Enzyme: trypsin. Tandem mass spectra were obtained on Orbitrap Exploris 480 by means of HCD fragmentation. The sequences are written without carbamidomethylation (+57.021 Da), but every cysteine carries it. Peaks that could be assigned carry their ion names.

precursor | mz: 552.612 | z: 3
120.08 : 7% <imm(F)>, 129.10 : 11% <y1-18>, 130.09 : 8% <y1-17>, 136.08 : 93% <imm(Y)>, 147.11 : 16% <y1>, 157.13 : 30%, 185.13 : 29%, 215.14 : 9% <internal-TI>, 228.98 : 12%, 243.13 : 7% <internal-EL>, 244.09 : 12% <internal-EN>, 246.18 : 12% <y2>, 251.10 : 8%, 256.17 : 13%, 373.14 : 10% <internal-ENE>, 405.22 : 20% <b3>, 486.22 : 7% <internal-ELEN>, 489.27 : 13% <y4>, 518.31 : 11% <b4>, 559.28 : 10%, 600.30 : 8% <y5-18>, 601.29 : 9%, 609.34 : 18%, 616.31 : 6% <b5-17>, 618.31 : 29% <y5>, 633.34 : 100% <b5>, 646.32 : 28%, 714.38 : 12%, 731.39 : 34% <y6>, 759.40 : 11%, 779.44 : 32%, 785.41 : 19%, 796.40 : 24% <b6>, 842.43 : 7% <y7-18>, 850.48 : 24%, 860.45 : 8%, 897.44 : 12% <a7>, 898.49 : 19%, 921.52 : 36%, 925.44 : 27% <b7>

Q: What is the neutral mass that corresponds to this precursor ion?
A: The expression (m/z − 1.00728) × 3 evaluates to 1654.814 Da.

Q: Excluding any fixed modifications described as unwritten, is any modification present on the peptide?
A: No reportable modification.

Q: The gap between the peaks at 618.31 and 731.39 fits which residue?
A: Gap 113.08: leucine or isoleucine (L/I), residue mass 113.08.

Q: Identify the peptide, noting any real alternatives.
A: RFTIDYELENEVK - high

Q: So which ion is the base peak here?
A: The ion b5 gives the peak at m/z 633.34; it corresponds to the first 5 residues (RFTID), charge 1+.

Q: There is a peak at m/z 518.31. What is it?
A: The ion b4 gives the peak at m/z 518.31; it corresponds to the first 4 residues (RFTI), charge 1+.

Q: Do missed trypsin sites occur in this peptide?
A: 1 altogether: after R1.

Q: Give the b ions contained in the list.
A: b3, b4, b5, b6 and b7.